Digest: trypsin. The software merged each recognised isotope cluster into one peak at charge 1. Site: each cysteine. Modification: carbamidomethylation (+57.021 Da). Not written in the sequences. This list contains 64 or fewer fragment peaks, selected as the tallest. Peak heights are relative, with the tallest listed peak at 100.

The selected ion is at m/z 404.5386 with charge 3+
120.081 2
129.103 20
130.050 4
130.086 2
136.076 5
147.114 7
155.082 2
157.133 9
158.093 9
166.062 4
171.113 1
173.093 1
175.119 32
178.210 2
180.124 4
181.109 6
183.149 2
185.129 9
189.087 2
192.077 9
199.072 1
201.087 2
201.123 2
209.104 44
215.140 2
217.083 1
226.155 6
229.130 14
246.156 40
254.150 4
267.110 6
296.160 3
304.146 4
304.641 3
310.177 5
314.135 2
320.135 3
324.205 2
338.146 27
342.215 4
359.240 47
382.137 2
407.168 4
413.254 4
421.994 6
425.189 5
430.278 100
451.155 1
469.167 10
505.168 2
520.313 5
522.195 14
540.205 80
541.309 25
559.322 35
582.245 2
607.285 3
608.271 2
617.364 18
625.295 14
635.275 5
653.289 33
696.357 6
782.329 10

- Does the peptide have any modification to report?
  No, none.

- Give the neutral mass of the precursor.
  Result 1210.594 Da; calc: (m/z − 1.00728) × 3.

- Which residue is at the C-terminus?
  Arginine [R].

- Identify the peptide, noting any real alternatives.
  AHESDLEALAR - 99%

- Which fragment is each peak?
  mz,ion
175.119,y1 +R
246.156,y2 +A
359.240,y3 +L
180.124,y3(2+)
430.278,y4 +A
559.322,y5 +E
209.104,b2 +AH
338.146,b3 +E
540.205,b5 +SD
653.289,b6 +L
782.329,b7 +E
158.093,y1-NH3
229.130,y2-NH3
342.215,y3-NH3
413.254,y4-NH3
541.309,y5-H2O
320.135,b3-H2O
407.168,b4-H2O
522.195,b5-H2O
635.275,b6-H2O
181.109,a2
625.295,a6
157.133,int. AL-CO
173.093,int. EA-CO
185.129,int. AL
189.087,int. ES-CO
199.072,int. ES-H2O
201.087,int. EA
217.083,int. ES
267.110,int. HE
469.167,int. HESD

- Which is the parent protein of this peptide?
  Serine/threonine-protein kinase 10-like (LOC113505713, A0A7E5WVK8, Trichoplusia ni), residues 999 to 1009.

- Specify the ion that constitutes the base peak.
  What appears at m/z 430.278 is y4, namely the last 4 residues (ALAR), charge 1+.